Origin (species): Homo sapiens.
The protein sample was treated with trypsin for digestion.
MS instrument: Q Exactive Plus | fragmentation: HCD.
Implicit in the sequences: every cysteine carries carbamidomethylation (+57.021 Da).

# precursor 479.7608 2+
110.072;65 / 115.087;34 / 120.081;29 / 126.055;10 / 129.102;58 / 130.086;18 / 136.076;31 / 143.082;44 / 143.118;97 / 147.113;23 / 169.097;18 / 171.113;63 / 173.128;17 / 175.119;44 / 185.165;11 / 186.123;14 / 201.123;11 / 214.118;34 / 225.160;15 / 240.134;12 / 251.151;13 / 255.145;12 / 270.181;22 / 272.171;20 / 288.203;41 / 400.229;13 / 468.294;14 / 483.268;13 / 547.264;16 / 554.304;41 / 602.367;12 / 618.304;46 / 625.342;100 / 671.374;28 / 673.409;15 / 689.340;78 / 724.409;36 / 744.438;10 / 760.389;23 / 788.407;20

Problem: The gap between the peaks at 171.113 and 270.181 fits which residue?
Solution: gap=99.068; residue=valine (V); residue mass=99.068

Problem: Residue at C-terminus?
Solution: It is arginine (R).

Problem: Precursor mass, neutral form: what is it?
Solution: 957.507 Da, which is the difference m/z − 1.00728 multiplied by 2.

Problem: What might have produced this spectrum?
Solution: {"GLVAAM(ox)QPR": "very strong, 99%"}

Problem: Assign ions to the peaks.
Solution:
143.118 → a2
171.113 → b2
175.119 → y1
255.145 → y2-NH3
270.181 → b3
272.171 → y2
400.229 → y3
483.268 → y4-CH4SO
547.264 → y4
554.304 → y5-CH4SO
618.304 → y5
625.342 → y6-CH4SO
689.340 → y6
724.409 → y7-CH4SO
788.407 → y7

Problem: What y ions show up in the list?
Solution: y1, y2, y3, y4, y5, y6 and y7.

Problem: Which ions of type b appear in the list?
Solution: b2 and b3.